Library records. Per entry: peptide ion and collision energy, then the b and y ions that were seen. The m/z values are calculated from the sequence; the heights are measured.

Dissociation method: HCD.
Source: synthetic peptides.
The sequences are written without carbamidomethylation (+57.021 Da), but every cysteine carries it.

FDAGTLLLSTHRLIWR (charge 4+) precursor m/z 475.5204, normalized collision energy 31
175.119(7) y1, 263.103(12) b2, 334.140(1) b3, 356.874(1) y8+++, 394.568(1) y9+++
432.263(5) y10+++, 440.767(4) y6++, 491.291(11) y7++, 492.209(4) b5, 534.807(70) y8++
587.366(3) y4, 591.349(100) y9++, 605.293(6) b6, 647.891(54) y10++, 704.433(18) y11++
754.957(6) y12++, 783.467(13) y13++

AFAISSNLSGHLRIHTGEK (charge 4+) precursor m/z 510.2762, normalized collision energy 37
147.113(25) y1, 219.113(72) b2, 290.150(17) b3, 333.177(19) y3, 434.225(30) y4
545.809(7) y9++, 571.283(11) y5, 574.320(17) y10++, 588.316(4) b17+++, 599.814(3) b12++
617.836(53) y11++, 674.378(32) y12++, 731.400(33) y13++, 774.916(37) y14++, 818.432(100) y15++
840.469(12) y7, 953.553(11) y8, 1147.633(12) y10, 1234.665(18) y11

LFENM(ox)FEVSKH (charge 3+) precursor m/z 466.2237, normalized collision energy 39
156.077(100) y1, 261.160(6) b2, 284.172(8) y2, 371.204(13) y3, 373.695(1) y6++
390.202(2) b3, 447.213(2) y7++, 470.272(11) y4, 504.245(3) b4, 599.315(7) y5
746.383(6) y6, 893.419(1) y7

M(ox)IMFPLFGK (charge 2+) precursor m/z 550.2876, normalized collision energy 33
147.113(11) y1, 204.134(27) y2, 261.127(37) b2, 351.203(48) y3, 392.167(35) b3
464.287(9) y4, 539.236(2) b4, 561.340(100) y5, 708.408(56) y6, 839.448(67) y7
952.532(10) y8

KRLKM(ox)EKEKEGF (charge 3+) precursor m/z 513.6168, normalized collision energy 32
166.086(100) y1, 223.108(65) y2, 401.734(20) b6++, 480.245(15) y4, 507.234(18) y8++
526.382(34) b4, 594.350(26) b9++, 609.288(36) y5, 658.871(32) b10++, 687.382(42) b11++
737.383(29) y6

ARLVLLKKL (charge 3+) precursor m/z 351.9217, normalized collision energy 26
132.102(84) y1, 228.146(17) b2, 260.197(61) y2, 307.734(13) y5++, 341.230(39) b3
388.292(35) y3, 440.298(100) b4, 501.376(35) y4, 553.382(26) b5, 614.460(18) y5
666.466(14) b6, 794.561(11) b7

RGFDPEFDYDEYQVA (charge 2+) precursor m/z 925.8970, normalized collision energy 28
189.123(18) y2, 317.182(9) y3, 361.198(4) b3, 476.225(61) b4, 482.712(5) b8++
564.243(7) b9++, 573.278(3) b5, 621.757(20) b10++, 686.278(50) b11++, 702.321(21) b6
767.810(17) b12++, 831.839(15) b13++, 849.389(26) b7, 881.373(24) b14++, 964.416(38) b8
1127.479(30) b9, 1242.506(32) b10, 1371.549(100) b11, 1534.612(32) b12, 1662.671(18) b13

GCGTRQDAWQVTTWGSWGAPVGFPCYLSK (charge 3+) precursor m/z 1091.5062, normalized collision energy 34
147.113(3) y1, 234.145(12) y2, 347.229(8) y3, 510.292(12) y4, 516.719(6) b9++
532.230(3) b5, 580.749(15) b10++, 584.297(5) y10++, 630.283(10) b11++, 670.323(7) y5
680.807(3) b12++, 767.376(100) y6, 775.315(17) b7, 813.393(3) y15++, 846.352(14) b8
914.444(9) y7, 971.466(34) y8, 1032.432(13) b9, 1070.534(6) y9, 1160.490(16) b10
1167.587(50) y10, 1238.624(8) y11, 1259.559(13) b11, 1295.645(18) y12, 1360.606(6) b12
1461.654(7) b13, 1481.725(4) y13, 1625.778(4) y15, 1704.755(3) b15

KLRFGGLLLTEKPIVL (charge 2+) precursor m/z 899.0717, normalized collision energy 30
231.170(13) y2, 398.287(5) b3, 441.307(50) y4, 443.287(4) b8++, 499.829(4) b9++
550.353(4) b10++, 569.402(12) y5, 614.874(16) b11++, 678.922(44) b12++, 727.448(35) b13++
772.483(6) b7, 783.990(68) b14++, 799.492(4) y7, 833.524(100) b15++, 885.567(17) b8
998.651(23) b9, 1099.699(9) b10, 1228.741(29) b11, 1356.836(57) b12

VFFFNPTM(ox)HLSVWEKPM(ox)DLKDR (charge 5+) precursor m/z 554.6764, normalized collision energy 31
175.119(22) y1, 247.144(57) b2, 266.166(14) y4++, 290.146(5) y2, 394.213(6) b3
418.241(5) y3, 445.224(4) y10+++, 445.724(23) y7++, 478.247(3) y11+++, 509.771(18) y8++
531.325(8) y4, 541.281(6) b4, 574.292(12) y9++, 590.638(8) y14+++, 639.650(8) y15+++
646.352(7) y5, 655.324(4) b5, 667.332(24) y10++, 673.333(8) y16+++, 705.684(100) y17+++
716.866(8) y11++, 743.698(58) y18+++, 760.382(22) y12++, 792.721(19) y19+++, 793.387(22) y6
816.924(8) y13++, 885.454(12) y14++, 890.440(21) y7, 958.971(4) y15++, 1058.022(4) y17++

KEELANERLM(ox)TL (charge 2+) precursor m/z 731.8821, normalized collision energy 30
132.102(4) y1, 233.150(21) y2, 258.145(36) b2, 380.185(8) y3, 387.187(38) b3
482.250(9) y8++, 485.751(7) b8++, 500.271(27) b4, 542.293(11) b9++, 571.309(26) b5
615.811(47) b10++, 649.370(21) y5, 666.335(29) b11++, 685.352(7) b6, 778.413(23) y6
814.394(7) b7, 892.456(61) y7, 963.493(100) y8, 970.495(10) b8, 1076.577(53) y9
1083.579(6) b9, 1205.620(63) y10, 1230.615(2) b10, 1334.662(39) y11

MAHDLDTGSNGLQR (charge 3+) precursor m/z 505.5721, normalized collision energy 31
175.119(26) y1, 303.178(49) y2, 340.144(12) b3, 342.145(12) b6++, 392.668(10) b7++
416.262(23) y3, 421.179(3) b8++, 455.171(24) b4, 473.283(100) y4, 550.227(4) b11++
568.255(20) b5, 587.326(70) y5, 606.769(3) b12++, 674.358(31) y6, 683.282(52) b6
731.379(31) y7, 784.329(11) b7, 832.427(5) y8, 841.351(18) b8, 928.383(12) b9

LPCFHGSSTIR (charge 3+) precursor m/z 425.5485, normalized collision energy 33
175.119(33) y1, 211.144(10) b2, 379.201(56) y7++, 389.251(7) y3, 452.735(22) y8++
476.283(19) y4, 532.751(63) y9++, 563.315(26) y5, 581.277(89) y10++, 620.336(100) y6
757.395(54) y7, 904.464(43) y8, 1064.494(13) y9